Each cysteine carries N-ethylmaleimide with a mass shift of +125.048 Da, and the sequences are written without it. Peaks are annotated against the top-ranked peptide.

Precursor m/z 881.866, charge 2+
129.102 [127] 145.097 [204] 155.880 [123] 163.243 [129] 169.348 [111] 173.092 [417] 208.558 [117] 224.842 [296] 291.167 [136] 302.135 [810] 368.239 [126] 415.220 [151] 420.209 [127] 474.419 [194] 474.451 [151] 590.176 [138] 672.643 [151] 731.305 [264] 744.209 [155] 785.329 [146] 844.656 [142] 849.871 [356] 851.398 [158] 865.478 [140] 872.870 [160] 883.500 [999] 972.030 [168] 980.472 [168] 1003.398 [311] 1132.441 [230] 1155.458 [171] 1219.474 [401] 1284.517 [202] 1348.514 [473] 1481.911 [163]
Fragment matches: 291.17 y3 +GSK; 420.21 y4 +E; 785.33 y6 +CH; 1003.40 y8 +AM(ox); 1132.44 y9 +E; 1219.47 y10 +S; 1348.51 y11 +E; 731.31 y12²⁺ +L; 173.09 b2 +TA; 302.14 b3 +E; 415.22 b4 +L; 129.10 y1-H2O; 1284.52 y11-CH4SO; 145.10 a2; 849.87 prec-CH4SO²⁺; 872.87 prec-H2O²⁺
Peptide call: TAELESEAM(ox)CHEGSK, 99%
PTMs: oxidation on M9; Chemical formula: C70H111N19O30S2; Calculated monoisotopic mass: 1761.7186 Da; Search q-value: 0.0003; Order not shown by the fragments: T1-A2, A8-M9, C10-H11, G13-K15

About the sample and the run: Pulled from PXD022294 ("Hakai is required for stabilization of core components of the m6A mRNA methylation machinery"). Material from Drosophila melanogaster was analysed. Recorded for this sample: strain: S2R+; material: cells; genotype: control knockdown (lacZ dsRNA). Proteolysis: trypsin. Fragment spectra were generated by HCD and measured on Q Exactive Plus.